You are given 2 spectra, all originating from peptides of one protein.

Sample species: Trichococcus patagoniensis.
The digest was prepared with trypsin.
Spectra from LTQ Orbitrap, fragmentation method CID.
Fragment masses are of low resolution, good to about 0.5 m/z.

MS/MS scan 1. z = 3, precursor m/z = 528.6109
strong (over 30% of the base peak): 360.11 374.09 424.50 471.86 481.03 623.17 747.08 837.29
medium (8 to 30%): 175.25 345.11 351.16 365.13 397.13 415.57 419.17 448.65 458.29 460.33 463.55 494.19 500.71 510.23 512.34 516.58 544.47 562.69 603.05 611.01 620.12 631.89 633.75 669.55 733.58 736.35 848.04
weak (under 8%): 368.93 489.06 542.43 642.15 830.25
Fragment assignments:
ion	m/z
y3	345.11
y4	460.33
y5	623.17
y6	736.35
y6++	368.93
y7	837.29
y7++	419.17
b6	747.08
b6++	374.09
b7++	424.50
b8++	481.03
b9++	562.69
b10++	620.12
b6-H2O++	365.13
b7-H2O	830.25
b7-H2O++	415.57
Best hit: M[+15.9949]EKQTITIYDVAR (very high)

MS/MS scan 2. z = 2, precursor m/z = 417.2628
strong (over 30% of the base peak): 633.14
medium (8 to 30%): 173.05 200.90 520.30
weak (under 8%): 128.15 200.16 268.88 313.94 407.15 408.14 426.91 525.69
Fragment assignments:
ion	m/z
y3	407.15
y4	520.30
y5	633.14
b2	200.90
b3	313.94
a2	173.05
y3 M+1	408.14
Best hit: SIILPYK (very high)

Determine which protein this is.
Catabolite control protein A (C8U37_109115, A0A2T5IKK2).

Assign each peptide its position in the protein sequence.
MEKQTITIYDVAR (1-13), SIILPYK (319-325).

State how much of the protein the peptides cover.
20 of 336 residues; coverage 6%.